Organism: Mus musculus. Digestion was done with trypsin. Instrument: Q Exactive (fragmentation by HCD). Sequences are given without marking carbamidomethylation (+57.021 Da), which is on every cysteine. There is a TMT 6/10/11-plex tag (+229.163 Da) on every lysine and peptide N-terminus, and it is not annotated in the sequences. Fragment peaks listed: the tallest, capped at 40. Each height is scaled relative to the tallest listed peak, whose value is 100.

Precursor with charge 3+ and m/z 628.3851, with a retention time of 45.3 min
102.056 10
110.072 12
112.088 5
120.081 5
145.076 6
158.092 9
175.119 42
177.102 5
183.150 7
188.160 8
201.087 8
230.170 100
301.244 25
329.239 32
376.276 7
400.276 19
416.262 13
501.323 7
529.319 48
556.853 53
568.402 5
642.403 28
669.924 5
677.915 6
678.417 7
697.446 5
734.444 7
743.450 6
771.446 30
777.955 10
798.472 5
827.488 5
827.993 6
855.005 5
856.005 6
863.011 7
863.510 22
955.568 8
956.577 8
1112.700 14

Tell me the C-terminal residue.
R = arginine.

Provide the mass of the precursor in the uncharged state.
1882.133 Da, i.e. (m/z − 1.00728) × 3.

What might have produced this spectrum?
VAELEPLKEQLR
ID confidence: near certain, 99%
Other contenders: -

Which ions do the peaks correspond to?
y_1 at 175.119, y_3 at 416.262, y_7 at 1112.700, y_7²⁺ at 556.853, y_9²⁺ at 677.915, y_11²⁺ at 777.955, b_1 at 329.239, b_2 at 400.276, b_3 at 529.319, b_4 at 642.403, b_5 at 771.446, b_8²⁺ at 669.924, b_9²⁺ at 734.444, b_10²⁺ at 798.472, y_1-NH3 at 158.092, a_1 at 301.244, a_3 at 501.323, a_5 at 743.450, internal-AE at 201.087, internal-PLK at 568.402, internal-EPLK at 697.446, E immonium at 102.056, R-NH3 immonium at 112.088, tag ion at 230.170, y_9²⁺ isotope at 678.417

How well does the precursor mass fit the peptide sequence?
By calculation the m/z is 628.3837, which means an error of +2.2 ppm.

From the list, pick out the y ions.
y1, y3, y7, y9 and y11.